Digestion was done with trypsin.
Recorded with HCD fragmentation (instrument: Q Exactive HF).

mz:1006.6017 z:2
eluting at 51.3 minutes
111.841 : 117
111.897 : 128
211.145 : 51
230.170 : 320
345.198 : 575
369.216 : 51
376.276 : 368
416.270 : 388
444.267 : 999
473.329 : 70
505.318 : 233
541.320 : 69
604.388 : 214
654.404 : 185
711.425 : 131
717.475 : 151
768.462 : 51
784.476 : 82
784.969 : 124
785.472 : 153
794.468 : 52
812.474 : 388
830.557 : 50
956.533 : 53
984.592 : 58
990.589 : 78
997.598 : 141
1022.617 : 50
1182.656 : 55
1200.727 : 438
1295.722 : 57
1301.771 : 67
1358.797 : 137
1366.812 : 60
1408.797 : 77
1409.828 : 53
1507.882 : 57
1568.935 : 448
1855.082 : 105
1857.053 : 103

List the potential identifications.
(tmt)-DVPLGTPLC(cam)IIVEK(tmt) [0.99]

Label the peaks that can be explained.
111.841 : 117 none
111.897 : 128 none
211.145 : 51 int. PL
230.170 : 320 intact tag
345.198 : 575 b1
369.216 : 51 int. PLGT
376.276 : 368 y1
416.270 : 388 a2
444.267 : 999 b2
473.329 : 70 none
505.318 : 233 y2
541.320 : 69 b3
604.388 : 214 y3
654.404 : 185 b4
711.425 : 131 b5
717.475 : 151 y4
768.462 : 51 none
784.476 : 82 a6
784.969 : 124 y12++
785.472 : 153 y12++ isotope
794.468 : 52 b6-H2O
812.474 : 388 b6
830.557 : 50 y5
956.533 : 53 none
984.592 : 58 none
990.589 : 78 y6
997.598 : 141 parent-H2O++
1022.617 : 50 b8
1182.656 : 55 none
1200.727 : 438 y8
1295.722 : 57 b10
1301.771 : 67 y9
1358.797 : 137 y10
1366.812 : 60 none
1408.797 : 77 b11
1409.828 : 53 none
1507.882 : 57 b12
1568.935 : 448 y12
1855.082 : 105 none
1857.053 : 103 none

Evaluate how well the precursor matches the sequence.
Referenced to the computed m/z of 1006.5969, the error is +4.7 ppm.

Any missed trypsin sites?
No missed cleavages.

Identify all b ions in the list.
b1, b2, b3, b4, b5, b6, b8, b10, b11 and b12.

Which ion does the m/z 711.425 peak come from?
Assignment for m/z 711.425: b5, i.e. the first 5 residues (DVPLG), charge 1+.